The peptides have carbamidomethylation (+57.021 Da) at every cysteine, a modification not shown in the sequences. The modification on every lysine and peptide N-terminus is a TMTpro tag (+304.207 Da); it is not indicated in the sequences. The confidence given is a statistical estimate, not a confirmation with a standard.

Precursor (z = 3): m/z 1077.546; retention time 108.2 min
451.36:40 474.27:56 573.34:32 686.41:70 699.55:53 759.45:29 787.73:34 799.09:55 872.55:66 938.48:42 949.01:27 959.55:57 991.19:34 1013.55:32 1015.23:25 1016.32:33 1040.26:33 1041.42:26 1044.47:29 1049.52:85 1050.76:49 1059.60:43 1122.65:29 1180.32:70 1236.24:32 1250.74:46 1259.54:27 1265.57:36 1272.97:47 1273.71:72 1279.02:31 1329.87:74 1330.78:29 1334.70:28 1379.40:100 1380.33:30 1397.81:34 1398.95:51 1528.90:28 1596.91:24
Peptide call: LAQAASLYQFQADANDM[Oxidation]EAWLVDALR
Probability correct: 0.90
Modifications: oxidation on M17
Intensity explained: 49%
Bonds covered: 12 of 25
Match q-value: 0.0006
Source protein: Spectrin beta chain, non-erythrocytic 2 (SPTBN2, O15020)
Protein positions: 743-768
Taxon: Homo sapiens
Stretches of unproven order: L1-A5, S6-L7, Q11-A12, D13-N15, D16-A19, D23-L25
Explained peaks: b22(2+) = 1379.40, b21(2+) = 1329.87, y6 = 686.41, b19(2+) = 1180.32, y7 = 872.55, b7 = 959.55, y4 = 474.27, b20(2+) = 1272.97, b9 = 1250.74, y17(2+) = 991.19, b10 = 1397.81, y5 = 573.34, b5 = 759.45, b8 = 1122.65, y11 = 1334.70, b25(2+) = 1528.90, b15(2+) = 949.01, b12 = 1596.91

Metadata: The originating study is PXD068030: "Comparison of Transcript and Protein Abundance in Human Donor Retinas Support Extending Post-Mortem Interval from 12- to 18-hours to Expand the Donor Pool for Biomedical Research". The sample originates from Homo sapiens. Sample conditions: material: retina (macular punch inferior to fovea); mixed in multiplex: post-mortem interval 12 h and 18 h, 7 donors; fraction: high pH fraction 27% acetonitrile. The protein sample was treated with trypsin for digestion. Acquisition details: instrument Orbitrap Eclipse, fragmentation CID. Expect fragment mass errors of up to 0.5 m/z.